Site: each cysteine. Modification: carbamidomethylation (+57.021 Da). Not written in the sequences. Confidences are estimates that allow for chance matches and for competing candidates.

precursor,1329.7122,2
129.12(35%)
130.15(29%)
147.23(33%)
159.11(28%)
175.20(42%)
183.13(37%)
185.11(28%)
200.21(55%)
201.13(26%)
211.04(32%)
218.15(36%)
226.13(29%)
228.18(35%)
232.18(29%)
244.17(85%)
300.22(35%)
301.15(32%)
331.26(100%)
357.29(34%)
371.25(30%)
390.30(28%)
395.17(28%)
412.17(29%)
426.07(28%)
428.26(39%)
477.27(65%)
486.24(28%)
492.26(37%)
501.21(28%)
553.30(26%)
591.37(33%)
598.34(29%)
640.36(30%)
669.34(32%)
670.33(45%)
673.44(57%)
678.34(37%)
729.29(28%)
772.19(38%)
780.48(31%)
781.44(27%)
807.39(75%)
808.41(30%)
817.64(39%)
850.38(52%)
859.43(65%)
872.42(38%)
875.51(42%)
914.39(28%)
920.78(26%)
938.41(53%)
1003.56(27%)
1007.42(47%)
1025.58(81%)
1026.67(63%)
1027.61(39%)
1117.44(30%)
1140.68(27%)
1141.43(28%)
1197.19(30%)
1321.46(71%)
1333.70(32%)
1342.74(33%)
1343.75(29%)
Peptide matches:
* LADAVAEHMSPPLPLIGAGELVSTAAK | 99%
Mods: none; Calculated mass: 2657.4098 Da; Error: +0.0 ppm; Explained intensity: 34%; Protein match: Cystathionine beta-synthase (MSMEG_5270, A0R2X8); Location: 401-427; Organism: Mycolicibacterium smegmatis; Measured neutral mass: 2657.410 Da; Residues whose order the peaks leave open: L1-A2, V5-E7, P11-I16, G17-A18, G19-V22, T24-A25
Peak labels: y1 at 147.23, y2 at 218.15, y4 at 390.30, y5 at 477.27, y9 at 875.51, y11 at 1003.56, y17(2+) at 817.64, b2 at 185.11, b3 at 300.22, b4 at 371.25, b7 at 670.33, b8 at 807.39, b9 at 938.41, b10 at 1025.58, y1-18 at 129.12, y2-18 at 200.21, b10-18 at 1007.42, b8+i at 808.41, b10+i at 1026.67

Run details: The biological material was derived from Mycolicibacterium smegmatis. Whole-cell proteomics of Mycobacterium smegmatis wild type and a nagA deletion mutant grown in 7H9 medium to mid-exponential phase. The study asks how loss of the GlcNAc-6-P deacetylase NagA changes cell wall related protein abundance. Sample details: material: whole cells; medium: Middlebrook 7H9; time: mid-exponential phase (OD600 0.8); genotype: wild type. Peptides were generated by digestion with trypsin. Measured on Orbitrap Fusion. Fragment m/z values are accurate only to about 0.5.